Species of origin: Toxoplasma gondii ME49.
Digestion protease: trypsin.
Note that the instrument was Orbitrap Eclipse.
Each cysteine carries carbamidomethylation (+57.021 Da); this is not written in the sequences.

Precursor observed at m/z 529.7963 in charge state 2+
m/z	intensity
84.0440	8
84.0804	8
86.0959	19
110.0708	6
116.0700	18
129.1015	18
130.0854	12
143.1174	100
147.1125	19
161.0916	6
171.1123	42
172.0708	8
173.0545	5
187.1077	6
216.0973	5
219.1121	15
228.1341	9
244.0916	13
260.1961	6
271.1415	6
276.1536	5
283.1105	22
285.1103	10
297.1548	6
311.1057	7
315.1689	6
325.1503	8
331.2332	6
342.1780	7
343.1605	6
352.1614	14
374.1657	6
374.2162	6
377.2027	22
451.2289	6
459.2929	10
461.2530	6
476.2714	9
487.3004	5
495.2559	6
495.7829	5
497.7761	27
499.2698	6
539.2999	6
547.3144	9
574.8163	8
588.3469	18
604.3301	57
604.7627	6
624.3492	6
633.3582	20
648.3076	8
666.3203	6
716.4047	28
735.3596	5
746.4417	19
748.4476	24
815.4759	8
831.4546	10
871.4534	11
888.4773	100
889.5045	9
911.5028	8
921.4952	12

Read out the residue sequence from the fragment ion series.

The neutral mass calculated from the precursor m/z 529.7963 and charge 2+ is 1057.578 Da.

Starting from water plus a proton (19.018), the y series reads from the C-terminus:
y1 147.1125: +128.0947 = K
y2 276.1536: +129.0411 = E
y3 377.2027: +101.0491 = T
y4 476.2714: +99.0687 = V
y(n) 604.3301: +128.0587 = a gap that could be Q, or A + G
y(n) 831.4546: +227.1245 = a gap that could be A + R, or L/I + N, or Q + V
y(n) 888.4773: +57.0227 = G
What is left from the last y ion to MH+: 170.11 = a gap that could be A + V, or G + L/I

Here is the b series, read from the N-terminus and starting from a proton (1.007):
b2 171.1123: +170.1050 = a gap that could be A + V, or G + L/I
b3 228.1341: +57.0218 = G
b4 342.1780: +114.0439 = N

b 342.1780 plus y 604.3301 differs from the neutral mass plus two protons by 113.08 = L/I

Sequence with mass gaps: {170.1050}GNL{128.0587}VTEK. Leu and Ile weigh the same, so both are written L.

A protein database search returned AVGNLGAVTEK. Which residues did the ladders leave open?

170.1050 Da is AV, whose residues add up to 170.106.
128.0587 Da is GA, whose residues add up to 128.059.
Calculated mass 1057.577 Da; observed 1057.578 Da.

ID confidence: 99%
Ion assignments:
y1 147.1125
y2 276.1536
y3 377.2027
y4 476.2714
y6 604.3301
y8 831.4546
y9 888.4773
b2 171.1123
b3 228.1341
b4 342.1780
y1-H2O 129.1015
y1-NH3 130.0854
y9-NH3 871.4534
b4-NH3 325.1503
b6-NH3 495.2559
a2 143.1174
internal-GN 172.0708
internal-VGN 271.1415
imm(E-H2O) 84.0440
imm(K-NH3) 84.0804
imm(L/I) 86.0959